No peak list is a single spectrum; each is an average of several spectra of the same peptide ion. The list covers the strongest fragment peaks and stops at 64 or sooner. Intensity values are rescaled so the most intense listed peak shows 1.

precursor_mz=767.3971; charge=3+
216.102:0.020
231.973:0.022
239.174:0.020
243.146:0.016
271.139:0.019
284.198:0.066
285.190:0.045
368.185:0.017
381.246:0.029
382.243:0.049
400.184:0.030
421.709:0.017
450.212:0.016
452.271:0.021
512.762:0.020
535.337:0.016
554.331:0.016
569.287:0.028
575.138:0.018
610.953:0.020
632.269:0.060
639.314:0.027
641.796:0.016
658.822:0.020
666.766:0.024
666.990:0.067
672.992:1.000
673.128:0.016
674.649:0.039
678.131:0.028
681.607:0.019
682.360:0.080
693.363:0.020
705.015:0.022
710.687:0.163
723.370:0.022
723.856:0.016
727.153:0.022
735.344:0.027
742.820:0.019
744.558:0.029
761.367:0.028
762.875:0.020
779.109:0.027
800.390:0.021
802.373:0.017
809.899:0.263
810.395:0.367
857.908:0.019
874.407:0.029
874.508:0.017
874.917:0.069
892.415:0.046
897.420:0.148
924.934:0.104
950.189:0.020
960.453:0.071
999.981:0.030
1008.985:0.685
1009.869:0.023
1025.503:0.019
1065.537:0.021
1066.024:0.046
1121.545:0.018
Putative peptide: AVIPATEPPAAQEKPPAPADDSK
Estimated confidence: very high
Molecular formula: C101H162N26O35
Calculated mass: 2299.1696 Da
Intensity explained: 79%
Bonds covered: 12 of 22
Residues whose order the peaks leave open: A1-V2, P9-A11, Q12-E13, P16-A17, P18-K23
Peaks accounted for:
* 632.269 = y6
* 800.390 = y8
* 897.420 = y9
* 1025.503 = y10
* 641.796 = y12++
* 761.367 = y15++
* 809.899 = y16++
* 874.407 = y17++
* 924.934 = y18++
* 960.453 = y19++
* 1008.985 = y20++
* 672.992 = y20+++
* 1065.537 = y21++
* 710.687 = y21+++
* 284.198 = b3
* 381.246 = b4
* 452.271 = b5
* 682.360 = b7
* 569.287 = y11-NH3++
* 999.981 = y20-H2O++
* 535.337 = b6-H2O
* 693.363 = b14-H2O++
* 874.917 = b18-NH3++
* 271.139 = internal-AAQ
* 368.185 = internal-PAAQ
* 810.395 = y16++ 13C
* 1066.024 = y21++ 13C

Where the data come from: The sample originates from Zea mays. For these spectra the fragmentation method was CID.